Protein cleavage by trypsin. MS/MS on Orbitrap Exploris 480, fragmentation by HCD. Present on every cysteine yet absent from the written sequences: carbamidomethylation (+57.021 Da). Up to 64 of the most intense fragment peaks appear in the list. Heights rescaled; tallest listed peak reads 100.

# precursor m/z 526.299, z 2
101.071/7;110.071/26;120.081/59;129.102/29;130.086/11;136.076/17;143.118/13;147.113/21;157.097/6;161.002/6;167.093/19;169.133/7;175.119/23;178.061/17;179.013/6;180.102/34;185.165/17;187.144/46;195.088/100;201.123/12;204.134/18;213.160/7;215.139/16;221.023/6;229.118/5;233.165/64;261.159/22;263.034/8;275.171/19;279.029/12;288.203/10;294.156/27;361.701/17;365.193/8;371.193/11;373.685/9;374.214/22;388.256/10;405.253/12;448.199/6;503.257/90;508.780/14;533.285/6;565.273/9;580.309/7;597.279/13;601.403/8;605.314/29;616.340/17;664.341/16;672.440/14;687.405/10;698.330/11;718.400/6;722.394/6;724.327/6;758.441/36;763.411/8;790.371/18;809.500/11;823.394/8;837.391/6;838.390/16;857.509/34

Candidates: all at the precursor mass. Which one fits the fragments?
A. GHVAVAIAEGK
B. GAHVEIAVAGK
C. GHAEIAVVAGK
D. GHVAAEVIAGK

D, which is GHVAAEVIAGK. Matched b and y ions stand at 8 for A, 5 for B, 5 for C and 12 for D.

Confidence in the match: firm
Fragment annotation:
mz,ion
147.113,y1
204.134,y2
275.171,y3
388.256,y4
687.405,y7
758.441,y8
857.509,y9
195.088,b2
294.156,b3
365.193,b4
565.273,b6
664.341,b7
129.102,y1-18
130.086,y1-17
167.093,a2
371.193,internal VAAE
110.071,imm. H